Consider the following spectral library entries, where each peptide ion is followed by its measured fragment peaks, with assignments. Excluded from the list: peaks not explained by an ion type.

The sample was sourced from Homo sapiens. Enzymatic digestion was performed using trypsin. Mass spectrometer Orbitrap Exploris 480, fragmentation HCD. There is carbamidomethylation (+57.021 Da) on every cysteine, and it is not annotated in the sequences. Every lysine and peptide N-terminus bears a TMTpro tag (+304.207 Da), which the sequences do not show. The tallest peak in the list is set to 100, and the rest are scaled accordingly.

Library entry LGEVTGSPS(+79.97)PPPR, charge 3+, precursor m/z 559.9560
877.448,9 y(9)-H3PO4;
861.500,4 b(6);
804.481,6 b(5);
776.404,16 y(8)-H3PO4;
730.327,3 y(6);
703.430,18 b(4);
675.435,6 a(4);
632.351,31 y(6)-H3PO4;
604.362,100 b(3);
576.368,19 a(3);
535.299,9 y(5)-H3PO4;
475.318,22 b(2);
466.277,63 y(4);
449.250,4 y(4)-NH3;
418.298,19 b(1);
390.305,4 a(1);
369.224,10 y(3);
365.668,10 y(6)++;
362.111,20 internal PS(+79.97)P;
352.197,7 y(3)-NH3;
272.171,6 y(2);
255.145,3 y(2)-NH3;
233.642,7 y(4)++;
175.119,8 y(1)
How sure: high

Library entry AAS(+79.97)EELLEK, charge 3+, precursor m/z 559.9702
985.456,6 b(6);
957.465,3 a(6);
887.479,29 b(6)-H3PO4;
872.372,38 b(5);
844.378,5 a(5);
806.530,3 y(4);
774.395,100 b(5)-H3PO4;
743.331,5 b(4);
693.446,33 y(3);
675.435,2 y(3)-H2O;
645.353,46 b(4)-H3PO4;
580.362,84 y(2);
562.352,19 y(2)-H2O;
516.310,16 b(3)-H3PO4;
451.320,67 y(1);
447.289,23 b(2);
419.295,2 a(2);
376.252,21 b(1);
348.257,3 a(1);
305.214,11 tag ion;
281.680,4 y(2)-H2O++;
243.134,4 internal EL;
227.176,3 internal LL;
226.164,2 y(1)++;
215.139,8 internal EL-CO;
199.181,8 internal LL-CO
How sure: high

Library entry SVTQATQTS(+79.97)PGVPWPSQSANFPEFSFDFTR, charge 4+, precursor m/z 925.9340
1876.853,8 y(16);
1564.707,8 y(13);
1477.673,6 y(12);
1406.634,13 y(11);
1292.597,13 y(10);
1190.634,11 b(9)-H3PO4;
1145.527,100 y(9);
1121.619,6 b(8);
1048.475,16 y(8);
1020.565,29 b(7);
1002.550,9 b(7)-H2O;
919.431,28 y(7);
892.507,24 b(6);
874.498,8 b(6)-H2O;
791.459,30 b(5);
772.364,17 y(6);
720.421,26 b(4);
685.331,8 y(5);
592.363,17 b(3);
585.263,10 internal PSQSAN;
574.354,8 b(3)-H2O;
573.267,9 y(9)++;
538.262,5 y(4);
491.316,17 b(2);
423.235,19 y(3);
406.209,9 y(3)-NH3;
400.184,5 internal PSQS;
392.247,8 b(1);
313.151,9 internal PSQ;
295.140,9 internal PSQ-H2O;
284.140,23 internal PW;
256.145,21 internal PW-CO;
230.114,6 internal TQ;
227.103,11 internal PE;
212.103,5 internal TQ-H2O;
199.108,8 internal PE-CO;
185.093,4 internal PS;
175.119,10 y(1);
167.082,6 internal PS-H2O;
159.092,6 immonium W;
155.082,9 internal PG;
120.081,18 immonium F
How sure: fairly high